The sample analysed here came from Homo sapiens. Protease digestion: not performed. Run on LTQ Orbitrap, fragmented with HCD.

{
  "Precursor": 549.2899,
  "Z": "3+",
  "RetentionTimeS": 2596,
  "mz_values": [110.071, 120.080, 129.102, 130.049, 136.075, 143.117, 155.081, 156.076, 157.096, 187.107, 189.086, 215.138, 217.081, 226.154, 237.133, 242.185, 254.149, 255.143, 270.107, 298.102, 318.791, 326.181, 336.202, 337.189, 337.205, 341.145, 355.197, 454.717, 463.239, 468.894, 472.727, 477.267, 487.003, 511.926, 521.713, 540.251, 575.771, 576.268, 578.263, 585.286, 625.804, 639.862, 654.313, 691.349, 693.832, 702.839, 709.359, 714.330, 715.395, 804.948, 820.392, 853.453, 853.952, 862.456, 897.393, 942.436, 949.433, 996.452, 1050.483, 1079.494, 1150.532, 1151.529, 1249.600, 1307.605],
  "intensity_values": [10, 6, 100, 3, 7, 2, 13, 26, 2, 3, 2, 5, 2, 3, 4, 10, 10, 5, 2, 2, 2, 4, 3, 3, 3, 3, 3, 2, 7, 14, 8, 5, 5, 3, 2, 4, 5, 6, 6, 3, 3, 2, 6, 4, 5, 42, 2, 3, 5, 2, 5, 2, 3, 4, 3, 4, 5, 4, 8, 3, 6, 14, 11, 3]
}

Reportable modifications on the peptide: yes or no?
No modification to report.

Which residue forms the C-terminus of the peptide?
Histidine, H.

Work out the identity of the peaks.
- y1 +H, 156.076
- y2 +V, 255.143
- y3 +A, 326.181
- y4 +H, 463.239
- y5 +D, 578.263
- y6 +I, 691.349
- y7 +E, 820.392
- y8 +E, 949.433
- y9 +T, 1050.483
- y10 +T, 1151.529
- y10^2, 576.268
- y11^2 +V, 625.804
- y12^2 +G, 654.313
- y13^2 +P, 702.839
- y13^3, 468.894
- b2 +IK, 242.185
- y2-H2O, 237.133
- y13-H2O^2, 693.832
- int. PGV, 254.149
- int. PGVT, 355.197
- int. PGVTTE, 585.286
- H immonium, 110.071

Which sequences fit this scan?
#1 IKPGVTTEEIDHAVH - secure, 99%